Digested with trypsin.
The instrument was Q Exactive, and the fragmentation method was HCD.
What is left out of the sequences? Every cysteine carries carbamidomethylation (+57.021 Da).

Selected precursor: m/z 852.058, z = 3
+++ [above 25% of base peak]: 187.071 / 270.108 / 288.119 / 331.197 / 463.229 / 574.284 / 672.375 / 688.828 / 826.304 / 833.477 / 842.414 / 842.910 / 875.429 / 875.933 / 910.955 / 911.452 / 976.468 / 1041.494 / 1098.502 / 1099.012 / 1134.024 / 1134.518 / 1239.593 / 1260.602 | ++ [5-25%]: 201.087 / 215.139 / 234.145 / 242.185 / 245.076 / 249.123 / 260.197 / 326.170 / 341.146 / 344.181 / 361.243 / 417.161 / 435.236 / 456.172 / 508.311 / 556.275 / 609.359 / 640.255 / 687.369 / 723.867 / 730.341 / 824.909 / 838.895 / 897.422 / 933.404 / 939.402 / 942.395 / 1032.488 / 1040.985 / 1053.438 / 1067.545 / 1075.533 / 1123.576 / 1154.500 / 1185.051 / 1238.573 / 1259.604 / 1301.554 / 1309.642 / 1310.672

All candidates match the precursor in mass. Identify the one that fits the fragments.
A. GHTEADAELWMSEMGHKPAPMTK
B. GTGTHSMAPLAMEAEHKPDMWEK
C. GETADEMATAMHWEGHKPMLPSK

C

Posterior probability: 99%
Marked peaks:
234.145  y2 +SK
331.197  y3 +P
672.375  y6 +PML
723.867  y12²⁺
824.909  y14²⁺ +AM
875.429  y15²⁺ +T
910.955  y16²⁺ +A
976.468  y17²⁺ +M
1040.985  y18²⁺ +E
1098.502  y19²⁺ +D
1134.024  y20²⁺ +A
187.071  b2 +GE
288.119  b3 +T
1032.488  y18-NH3²⁺
270.108  b3-H2O
341.146  b4-H2O
456.172  b5-H2O
417.161  internal ETAD
875.933  y15²⁺+i
911.452  y16²⁺+i
1041.494  y18²⁺+i
1099.012  y19²⁺+i
1134.518  y20²⁺+i